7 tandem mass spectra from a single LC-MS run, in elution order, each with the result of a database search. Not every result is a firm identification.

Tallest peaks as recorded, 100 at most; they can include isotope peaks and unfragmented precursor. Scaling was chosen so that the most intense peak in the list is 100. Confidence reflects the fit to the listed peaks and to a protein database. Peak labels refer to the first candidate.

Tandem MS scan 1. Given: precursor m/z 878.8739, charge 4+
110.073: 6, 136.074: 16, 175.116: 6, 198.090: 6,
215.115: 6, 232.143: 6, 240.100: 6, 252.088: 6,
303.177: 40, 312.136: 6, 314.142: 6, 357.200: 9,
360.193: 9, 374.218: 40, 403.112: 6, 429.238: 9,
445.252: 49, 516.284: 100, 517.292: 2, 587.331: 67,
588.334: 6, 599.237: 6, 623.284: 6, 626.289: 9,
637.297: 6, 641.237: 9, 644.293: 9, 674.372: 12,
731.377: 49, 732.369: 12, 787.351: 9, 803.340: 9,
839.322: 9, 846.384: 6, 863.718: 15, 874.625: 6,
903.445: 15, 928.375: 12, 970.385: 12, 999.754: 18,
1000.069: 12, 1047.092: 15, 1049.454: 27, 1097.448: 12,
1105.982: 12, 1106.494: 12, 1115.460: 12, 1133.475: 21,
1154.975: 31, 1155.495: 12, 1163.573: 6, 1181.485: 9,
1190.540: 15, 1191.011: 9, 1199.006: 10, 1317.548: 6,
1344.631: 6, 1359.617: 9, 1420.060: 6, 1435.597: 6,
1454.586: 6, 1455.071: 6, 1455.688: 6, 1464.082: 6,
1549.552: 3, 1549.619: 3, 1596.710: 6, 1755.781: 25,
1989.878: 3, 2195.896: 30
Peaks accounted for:
- 175.116: y1
- 232.143: y2
- 303.177: y3
- 374.218: y4
- 445.252: y5
- 516.284: y6
- 587.331: y7
- 731.377: y9
- 903.445: y11
- 1133.475: y13
- 803.340: b7
- 2195.896: b20
- 1154.975: b21++
- 1420.060: b27++
- 1047.092: b31+++
- 215.115: y2-NH3
- 1115.460: y13-H2O
- 1049.454: b20-H3PO4++
- 1105.982: b21-H3PO4++
- 1181.485: b22-H2O++
- 1199.006: b23-H3PO4++
- 1454.586: b28-H2O++
- 874.625: prec-NH3++++
- 403.112: int(DDGD)
- 517.292: y6 isotope
- 588.334: y7 isotope
Candidate sequences:
#1 AEDTETRPAS[Phospho]AGAEEREEGEIADDGDGSAAAAAGR - 0.50
#2 AEDT[Phospho]ETRPASAGAEEREEGEIADDGDGSAAAAAGR - 0.25
#3 AEDTET[Phospho]RPASAGAEEREEGEIADDGDGSAAAAAGR - 0.15
The fragments leave the site open.
Neutral mass: 3511.466 Da

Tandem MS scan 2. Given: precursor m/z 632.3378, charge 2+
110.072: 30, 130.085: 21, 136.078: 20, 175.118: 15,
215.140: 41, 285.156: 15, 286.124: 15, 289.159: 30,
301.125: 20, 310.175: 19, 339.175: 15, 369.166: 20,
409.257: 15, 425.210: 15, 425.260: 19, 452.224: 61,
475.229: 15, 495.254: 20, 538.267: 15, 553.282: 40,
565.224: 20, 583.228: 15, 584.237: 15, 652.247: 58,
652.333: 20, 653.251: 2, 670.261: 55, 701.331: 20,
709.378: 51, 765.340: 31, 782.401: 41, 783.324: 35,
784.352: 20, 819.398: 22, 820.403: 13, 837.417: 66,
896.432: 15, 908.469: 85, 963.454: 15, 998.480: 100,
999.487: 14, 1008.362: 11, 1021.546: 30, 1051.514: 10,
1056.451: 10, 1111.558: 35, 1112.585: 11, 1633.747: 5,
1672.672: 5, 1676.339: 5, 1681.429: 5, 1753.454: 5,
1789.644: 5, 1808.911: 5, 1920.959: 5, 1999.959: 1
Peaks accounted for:
- 175.118: y1
- 425.210: y3
- 553.282: y4
- 652.333: y5
- 837.417: y7
- 908.469: y8
- 1021.546: y9
- 819.398: y7-H2O
- 215.140: a2
- 285.156: int(QGV)
- 136.078: Y immonium
- 820.403: y7-H2O isotope
Candidate sequences:
#1 ELLAQGVQYSR - 0.99
Precursor error: -0.7 ppm; Neutral mass: 1262.661 Da

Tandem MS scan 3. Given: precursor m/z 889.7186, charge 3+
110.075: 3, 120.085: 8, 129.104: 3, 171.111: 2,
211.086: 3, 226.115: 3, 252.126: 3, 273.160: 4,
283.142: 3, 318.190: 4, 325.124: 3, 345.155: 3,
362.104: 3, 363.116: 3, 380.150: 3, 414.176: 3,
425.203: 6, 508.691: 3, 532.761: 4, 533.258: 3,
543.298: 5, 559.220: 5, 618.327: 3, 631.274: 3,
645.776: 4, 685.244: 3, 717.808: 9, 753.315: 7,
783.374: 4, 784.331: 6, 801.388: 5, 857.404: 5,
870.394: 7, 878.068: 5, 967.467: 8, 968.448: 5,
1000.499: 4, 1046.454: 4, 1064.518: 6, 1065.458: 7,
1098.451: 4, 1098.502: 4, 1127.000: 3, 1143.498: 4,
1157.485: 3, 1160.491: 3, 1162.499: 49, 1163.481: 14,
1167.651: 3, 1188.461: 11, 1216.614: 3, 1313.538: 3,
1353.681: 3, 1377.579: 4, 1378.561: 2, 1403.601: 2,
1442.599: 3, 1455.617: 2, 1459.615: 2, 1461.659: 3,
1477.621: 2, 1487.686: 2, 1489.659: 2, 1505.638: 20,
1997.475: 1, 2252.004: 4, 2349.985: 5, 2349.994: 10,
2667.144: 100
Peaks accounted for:
- 1065.458: y9
- 1162.499: y10
- 645.776: y12++
- 2349.985: y21
- 171.111: b2
- 543.298: b5
- 801.388: b8
- 1377.579: b12
- 1505.638: b14
- 129.104: y1-H2O
- 967.467: y9-H3PO4
- 1064.518: y10-H3PO4
- 1098.502: y10-CH4SO
- 532.761: y10-H3PO4++
- 2252.004: y21-H3PO4
- 783.374: b8-H2O
- 2667.144: prec
- 283.142: int(PQG)
- 533.258: y10-H3PO4++ isotope
Candidate sequences:
#1 LGFPQGNSM[Oxidation]DWQGAPPS[Phospho]PSSHVM[Oxidation]K - 0.65
#2 LGFPQGNSM[Oxidation]DWQGAPPSPSS[Phospho]HVM[Oxidation]K - 0.10
#3 LGFPQGNSM[Oxidation]DWQGAPPSPS[Phospho]SHVM[Oxidation]K - 0.10
The fragments leave the site open.
Neutral mass: 2666.134 Da

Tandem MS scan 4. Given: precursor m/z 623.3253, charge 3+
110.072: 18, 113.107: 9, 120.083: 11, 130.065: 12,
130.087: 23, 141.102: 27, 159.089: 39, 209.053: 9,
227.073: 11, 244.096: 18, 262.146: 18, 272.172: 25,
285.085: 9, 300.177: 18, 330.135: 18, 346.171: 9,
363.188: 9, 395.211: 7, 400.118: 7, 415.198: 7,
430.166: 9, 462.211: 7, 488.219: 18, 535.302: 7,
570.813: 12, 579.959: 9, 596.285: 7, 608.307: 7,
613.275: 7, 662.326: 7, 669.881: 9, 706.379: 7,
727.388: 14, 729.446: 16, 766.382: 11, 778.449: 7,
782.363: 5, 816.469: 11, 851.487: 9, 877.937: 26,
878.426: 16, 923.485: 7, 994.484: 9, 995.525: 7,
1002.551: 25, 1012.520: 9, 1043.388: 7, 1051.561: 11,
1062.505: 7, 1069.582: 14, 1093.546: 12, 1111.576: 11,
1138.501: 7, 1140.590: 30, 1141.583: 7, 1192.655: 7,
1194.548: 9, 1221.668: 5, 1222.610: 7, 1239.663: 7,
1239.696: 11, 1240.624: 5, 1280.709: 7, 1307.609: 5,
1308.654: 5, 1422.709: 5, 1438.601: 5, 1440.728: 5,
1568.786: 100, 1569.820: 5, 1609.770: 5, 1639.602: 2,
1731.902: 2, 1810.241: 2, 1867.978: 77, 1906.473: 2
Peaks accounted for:
- 662.326: y6
- 1069.582: y10
- 1140.590: y11
- 570.813: y11++
- 1239.663: y12
- 669.881: y13++
- 727.388: y14++
- 1568.786: y15
- 877.937: y16++
- 415.198: b3
- 130.087: y1-NH3
- 995.525: y9-NH3
- 1051.561: y10-H2O
- 1221.668: y12-H2O
- 272.172: a2
- 159.089: W immonium
Candidate sequences:
#1 LWDDVVAGPRPETGLDK - 0.99
Precursor error: +3.5 ppm; Neutral mass: 1866.954 Da

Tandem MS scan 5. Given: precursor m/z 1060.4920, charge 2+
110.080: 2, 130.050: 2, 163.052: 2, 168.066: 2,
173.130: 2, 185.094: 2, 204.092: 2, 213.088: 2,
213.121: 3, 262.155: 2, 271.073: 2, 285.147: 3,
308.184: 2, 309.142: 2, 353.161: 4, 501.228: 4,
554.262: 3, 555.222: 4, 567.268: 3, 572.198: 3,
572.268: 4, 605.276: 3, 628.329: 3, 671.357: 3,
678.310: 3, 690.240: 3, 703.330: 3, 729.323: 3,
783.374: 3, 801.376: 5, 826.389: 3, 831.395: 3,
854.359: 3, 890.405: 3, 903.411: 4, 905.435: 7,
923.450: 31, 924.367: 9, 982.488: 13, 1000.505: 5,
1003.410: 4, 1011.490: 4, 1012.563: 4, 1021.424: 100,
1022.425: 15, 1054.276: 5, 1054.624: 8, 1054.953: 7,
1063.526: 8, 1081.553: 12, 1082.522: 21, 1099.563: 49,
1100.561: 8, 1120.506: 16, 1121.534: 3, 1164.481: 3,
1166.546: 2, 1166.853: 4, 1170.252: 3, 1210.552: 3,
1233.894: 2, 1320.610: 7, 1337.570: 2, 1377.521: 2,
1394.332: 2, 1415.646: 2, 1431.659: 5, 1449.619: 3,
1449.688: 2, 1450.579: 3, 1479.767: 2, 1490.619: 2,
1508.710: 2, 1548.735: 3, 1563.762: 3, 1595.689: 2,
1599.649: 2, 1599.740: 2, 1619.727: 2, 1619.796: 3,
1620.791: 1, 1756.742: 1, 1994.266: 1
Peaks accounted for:
- 572.198: y4
- 924.367: y8
- 1021.424: y9
- 1120.506: y10
- 1320.610: y12
- 1548.735: y14
- 1619.727: y15
- 501.228: b5
- 572.268: b6
- 1000.505: b10
- 1099.563: b11
- 826.389: y8-H3PO4
- 923.450: y9-H3PO4
- 1003.410: y9-H2O
- 1431.659: y13-H2O
- 801.376: y15-H2O++
- 554.262: b6-H2O
- 982.488: b10-H2O
- 1081.553: b11-H2O
- 1082.522: b11-NH3
- 1011.490: prec-H3PO4++
- 1022.425: y9 isotope
- 1100.561: b11 isotope
Candidate sequences:
#1 SENGLAVESIVPPPASS[Phospho]EEK - 0.85
Precursor error: -1.3 ppm; Neutral mass: 2118.969 Da

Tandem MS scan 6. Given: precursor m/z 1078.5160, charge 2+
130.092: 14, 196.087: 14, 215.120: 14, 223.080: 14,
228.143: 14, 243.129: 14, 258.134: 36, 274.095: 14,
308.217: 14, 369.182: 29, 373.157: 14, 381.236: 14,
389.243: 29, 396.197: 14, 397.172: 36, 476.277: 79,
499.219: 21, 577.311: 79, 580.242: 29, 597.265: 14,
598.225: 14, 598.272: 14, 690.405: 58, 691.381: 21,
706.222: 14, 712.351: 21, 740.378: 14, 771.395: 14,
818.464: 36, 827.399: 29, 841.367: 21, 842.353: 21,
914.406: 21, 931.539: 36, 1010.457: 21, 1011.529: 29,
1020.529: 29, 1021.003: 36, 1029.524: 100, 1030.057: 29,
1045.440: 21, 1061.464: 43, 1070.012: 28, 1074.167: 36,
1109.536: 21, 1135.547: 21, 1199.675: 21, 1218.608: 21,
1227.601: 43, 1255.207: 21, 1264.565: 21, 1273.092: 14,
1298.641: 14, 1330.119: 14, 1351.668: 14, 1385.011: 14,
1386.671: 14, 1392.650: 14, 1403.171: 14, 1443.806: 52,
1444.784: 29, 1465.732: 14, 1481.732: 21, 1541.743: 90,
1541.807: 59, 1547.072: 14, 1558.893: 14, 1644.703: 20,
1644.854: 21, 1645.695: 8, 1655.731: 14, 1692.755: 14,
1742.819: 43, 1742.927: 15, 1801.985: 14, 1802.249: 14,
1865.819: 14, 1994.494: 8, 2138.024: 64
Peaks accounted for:
- 389.243: y3
- 476.277: y4
- 577.311: y5
- 690.405: y6
- 818.464: y7
- 931.539: y8
- 1541.743: y13
- 771.395: y13++
- 1742.819: y15
- 1199.675: y11-H3PO4
- 1443.806: y13-H3PO4
- 1644.854: y15-H3PO4
- 397.172: b4-NH3
- 597.265: b6-H2O
- 842.353: b8-NH3
- 1481.732: b14-H3PO4
- 1029.524: prec-H3PO4++
- 1070.012: prec-NH3++
Candidate sequences:
#1 QEGVSNPFAS[Phospho]QIQLTSLEK - 0.99
Precursor error: -1.1 ppm; Neutral mass: 2155.017 Da

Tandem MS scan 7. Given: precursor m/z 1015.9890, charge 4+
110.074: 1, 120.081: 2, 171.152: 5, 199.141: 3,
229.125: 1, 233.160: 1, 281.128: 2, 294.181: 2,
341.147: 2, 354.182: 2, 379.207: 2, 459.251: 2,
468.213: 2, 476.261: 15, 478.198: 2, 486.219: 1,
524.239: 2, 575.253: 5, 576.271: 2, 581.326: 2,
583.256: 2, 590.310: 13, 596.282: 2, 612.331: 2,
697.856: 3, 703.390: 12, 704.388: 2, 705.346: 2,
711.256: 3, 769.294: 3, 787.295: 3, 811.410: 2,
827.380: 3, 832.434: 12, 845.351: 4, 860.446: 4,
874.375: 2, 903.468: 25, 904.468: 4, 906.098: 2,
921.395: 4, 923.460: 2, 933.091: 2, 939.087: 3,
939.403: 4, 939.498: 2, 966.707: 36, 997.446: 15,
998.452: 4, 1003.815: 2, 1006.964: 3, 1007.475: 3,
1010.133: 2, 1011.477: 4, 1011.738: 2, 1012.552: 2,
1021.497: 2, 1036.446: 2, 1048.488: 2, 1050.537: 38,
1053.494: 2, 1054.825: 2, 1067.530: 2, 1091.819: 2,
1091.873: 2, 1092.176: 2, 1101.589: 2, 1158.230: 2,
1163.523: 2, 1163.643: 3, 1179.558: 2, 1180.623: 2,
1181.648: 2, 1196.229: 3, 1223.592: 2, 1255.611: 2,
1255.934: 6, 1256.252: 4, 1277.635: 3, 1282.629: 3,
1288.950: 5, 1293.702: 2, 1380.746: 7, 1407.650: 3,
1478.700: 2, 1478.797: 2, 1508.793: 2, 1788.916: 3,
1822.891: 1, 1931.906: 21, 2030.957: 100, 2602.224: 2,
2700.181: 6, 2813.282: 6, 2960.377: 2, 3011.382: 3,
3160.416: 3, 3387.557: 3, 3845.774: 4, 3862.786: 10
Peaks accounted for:
- 379.207: y3
- 476.261: y4
- 590.310: y5
- 703.390: y6
- 832.434: y7
- 903.468: y8
- 1050.537: y9
- 1163.643: y10
- 1822.891: y16
- 1255.934: y35+++
- 3862.786: y36
- 1931.906: y36++
- 199.141: b2
- 1282.629: b14
- 3011.382: b29
- 1053.494: b30+++
- 3845.774: y36-NH3
- 171.152: a2
- 1011.477: prec-H2O++++
- 1011.738: prec-NH3++++
- 2030.957: prec++
- 294.181: int(VPP)
- 341.147: int(PGGE)
- 575.253: int(PPGGEH)
- 110.074: H immonium
- 120.081: F immonium
- 704.388: y6 isotope
- 904.468: y8 isotope
Candidate sequences:
#1 VVPPGGEHPGAGNIKLS[Phospho]PGHQENTESNNLFAELNPFGR - 0.70
#2 VVPPGGEHPGAGNIKLSPGHQENTES[Phospho]NNLFAELNPFGR - 0.10
#3 VVPPGGEHPGAGNIKLSPGHQENT[Phospho]ESNNLFAELNPFGR - 0.05
The fragments leave the site open.
Neutral mass: 4059.927 Da

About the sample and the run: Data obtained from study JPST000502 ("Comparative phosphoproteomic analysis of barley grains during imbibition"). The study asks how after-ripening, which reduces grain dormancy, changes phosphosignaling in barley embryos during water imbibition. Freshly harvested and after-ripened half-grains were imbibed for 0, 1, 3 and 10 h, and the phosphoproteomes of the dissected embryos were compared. Recorded for this sample: organism: Hordeum vulgare; strain: Golden Promise; material: embryo; extract: phosphopeptide enrichment (HAMMOC, titania). Enzyme: trypsin. These spectra were measured on TripleTOF 5600.